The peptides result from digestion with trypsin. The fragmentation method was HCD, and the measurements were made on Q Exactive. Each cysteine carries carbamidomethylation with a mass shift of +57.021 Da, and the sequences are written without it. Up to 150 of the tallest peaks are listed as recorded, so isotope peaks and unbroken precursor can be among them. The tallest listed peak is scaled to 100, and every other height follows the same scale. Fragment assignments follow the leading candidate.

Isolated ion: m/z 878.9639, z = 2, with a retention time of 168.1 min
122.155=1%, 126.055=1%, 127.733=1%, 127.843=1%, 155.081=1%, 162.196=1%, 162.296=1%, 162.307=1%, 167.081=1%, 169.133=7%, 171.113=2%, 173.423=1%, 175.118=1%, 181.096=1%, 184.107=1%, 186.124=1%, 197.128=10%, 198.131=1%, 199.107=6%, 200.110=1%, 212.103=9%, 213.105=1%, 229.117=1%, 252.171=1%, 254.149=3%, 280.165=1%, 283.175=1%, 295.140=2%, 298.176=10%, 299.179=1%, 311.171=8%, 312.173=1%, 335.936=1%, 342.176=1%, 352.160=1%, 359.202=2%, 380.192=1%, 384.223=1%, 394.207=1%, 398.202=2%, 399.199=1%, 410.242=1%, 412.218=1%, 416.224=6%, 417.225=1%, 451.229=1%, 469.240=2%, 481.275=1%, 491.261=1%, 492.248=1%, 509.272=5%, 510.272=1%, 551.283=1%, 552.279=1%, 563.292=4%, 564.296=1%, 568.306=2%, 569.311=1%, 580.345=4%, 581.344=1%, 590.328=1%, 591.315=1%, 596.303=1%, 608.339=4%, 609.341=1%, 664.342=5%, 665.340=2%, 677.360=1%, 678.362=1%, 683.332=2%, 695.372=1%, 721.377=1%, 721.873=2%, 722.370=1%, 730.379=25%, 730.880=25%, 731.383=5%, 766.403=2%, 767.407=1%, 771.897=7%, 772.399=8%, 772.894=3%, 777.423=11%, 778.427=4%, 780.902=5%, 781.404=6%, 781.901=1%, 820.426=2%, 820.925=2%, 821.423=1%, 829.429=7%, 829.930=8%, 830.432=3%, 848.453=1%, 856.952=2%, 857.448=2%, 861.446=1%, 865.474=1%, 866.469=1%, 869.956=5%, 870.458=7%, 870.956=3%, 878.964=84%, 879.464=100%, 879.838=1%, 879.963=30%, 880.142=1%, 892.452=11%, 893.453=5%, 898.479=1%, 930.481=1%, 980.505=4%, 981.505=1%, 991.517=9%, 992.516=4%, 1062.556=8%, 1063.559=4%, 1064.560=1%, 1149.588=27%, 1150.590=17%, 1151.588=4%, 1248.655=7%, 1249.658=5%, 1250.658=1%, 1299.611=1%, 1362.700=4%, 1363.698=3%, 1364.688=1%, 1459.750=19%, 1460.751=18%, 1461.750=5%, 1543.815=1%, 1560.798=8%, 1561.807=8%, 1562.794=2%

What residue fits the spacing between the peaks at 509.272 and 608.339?
The gap is 99.067, which matches valine (V), residue mass 99.068.

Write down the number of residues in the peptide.
Peptide length = 17 residues.

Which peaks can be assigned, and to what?
879.464  precursor++ isotope
878.964  precursor++
879.963  precursor++ 2nd isotope
1149.588  y11
730.379  y14++
730.880  y14++ isotope
1459.750  y14
1460.751  y14 isotope
1150.590  y11 isotope
777.423  y7
892.452  y8
197.128  b2
298.176  b3
991.517  y9
212.103  internal-PN
829.930  y16++ isotope
772.399  y15-H2O++ isotope
311.171  internal-PNV
1560.798  y15
1561.807  y15 isotope
1062.556  y10
829.429  y16++
771.897  y15-H2O++
169.133  a2
870.458  precursor-NH3++
1248.655  y12
199.107  internal-PT
416.224  y4
781.404  y15++ isotope
893.453  y8 isotope
731.383  y14++ 2nd isotope
664.342  y6
780.902  y15++
1461.750  y14 2nd isotope
1249.658  y12 isotope
869.956  precursor-H2O++
509.272  b5
608.339  b6
563.292  y5
1063.559  y10 isotope
1362.700  y13
778.427  y7 isotope
992.516  y9 isotope
1151.588  y11 2nd isotope
980.505  b10
580.345  a6
830.432  y16++ 2nd isotope
870.956  precursor-NH3++ isotope
1363.698  y13 isotope
772.894  y15-H2O++ 2nd isotope
721.873  y14-H2O++ isotope
398.202  internal-PNVS
568.306  internal-PNVSAV
469.240  internal-PNVSA
171.113  internal-AV
359.202  y3
766.403  b8
820.426  y16-H2O++
665.340  y6 isotope
820.925  y16-H2O++ isotope
312.173  internal-PNV isotope
721.377  y14-H2O++
492.248  b5-NH3
412.218  internal-TPNV
609.341  b6 isotope
722.370  y14-H2O++ 2nd isotope
865.474  b9
299.179  b3 isotope
695.372  b7
767.407  b8 isotope
229.117  internal-DL
981.505  b10 isotope
399.199  y4-NH3
175.118  y1
481.275  a5
591.315  b6-NH3
491.261  b5-H2O
781.901  y15++ 2nd isotope
1064.560  y10 2nd isotope
198.131  b2 isotope
821.423  y16-H2O++ 2nd isotope
1250.658  y12 2nd isotope
581.344  a6 isotope
848.453  b9-NH3
590.328  b6-H2O
181.096  internal-PT-H2O
184.107  internal-PN-CO
200.110  internal-PT isotope
417.225  y4 isotope
510.272  b5 isotope
677.360  b7-H2O
280.165  b3-H2O
213.105  internal-PN isotope
596.303  internal-PTPNVS
569.311  internal-PNVSAV isotope
564.296  y5 isotope
155.081  internal-GP
342.176  y3-NH3

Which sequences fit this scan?
#1 VPTPNVSAVDLTFGPSR, probability 0.99

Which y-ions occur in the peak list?
y1, y3, y4, y5, y6, y7, y8, y9, y10, y11, y12, y13, y14, y15 and y16.